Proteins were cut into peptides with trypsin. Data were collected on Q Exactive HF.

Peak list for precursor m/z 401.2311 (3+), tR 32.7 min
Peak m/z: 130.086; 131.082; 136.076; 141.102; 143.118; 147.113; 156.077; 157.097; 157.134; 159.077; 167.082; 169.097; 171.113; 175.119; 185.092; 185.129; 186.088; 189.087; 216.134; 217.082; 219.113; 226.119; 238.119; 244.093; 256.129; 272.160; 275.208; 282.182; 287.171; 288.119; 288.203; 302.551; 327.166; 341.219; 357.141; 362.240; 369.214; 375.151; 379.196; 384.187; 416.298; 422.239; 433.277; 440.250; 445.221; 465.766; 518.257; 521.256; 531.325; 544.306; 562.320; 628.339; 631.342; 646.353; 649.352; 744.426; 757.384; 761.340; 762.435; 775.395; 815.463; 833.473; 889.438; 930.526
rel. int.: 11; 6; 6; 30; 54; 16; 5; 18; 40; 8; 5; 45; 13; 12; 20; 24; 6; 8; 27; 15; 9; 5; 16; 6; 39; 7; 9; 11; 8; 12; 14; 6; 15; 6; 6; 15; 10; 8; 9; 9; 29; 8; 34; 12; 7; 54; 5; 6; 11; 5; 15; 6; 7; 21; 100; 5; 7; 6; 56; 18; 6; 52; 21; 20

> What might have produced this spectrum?
IASPAISEASKK (confident)

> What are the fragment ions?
{"y1-NH3": 130.086, "int AS-CO": 131.082, "int PA-CO": 141.102, "y1": 147.113, "int SP-CO": 157.097, "a2": 157.134, "int AS": 159.077, "int SP-H2O": 167.082, "int PA": 169.097, "int SP": 185.092, "b2": 185.129, "int SE-CO": 189.087, "int SK": 216.134, "int SE": 217.082, "int ASP-H2O": 238.119, "int ASP": 256.129, "b3": 272.160, "y2": 275.208, "int PAI": 282.182, "int ASK": 287.171, "int SEA": 288.119, "int ASPA": 327.166, "a4": 341.219, "y3": 362.240, "b4": 369.214, "int SEAS": 375.151, "b5-H2O": 422.239, "y4": 433.277, "b5": 440.250, "y9^2": 465.766, "y5-H2O": 544.306, "y5": 562.320, "y6-H2O": 631.342, "y6": 649.352, "y7-H2O": 744.426, "y7": 762.435, "y8-H2O": 815.463, "y8": 833.473, "y9": 930.526}
Looks chimeric with: GLAANEDDLRK (3+, m/z 401.21): b2 171.113, y3 416.298, y4 531.325, y5 646.353, y6 775.395, y7 889.438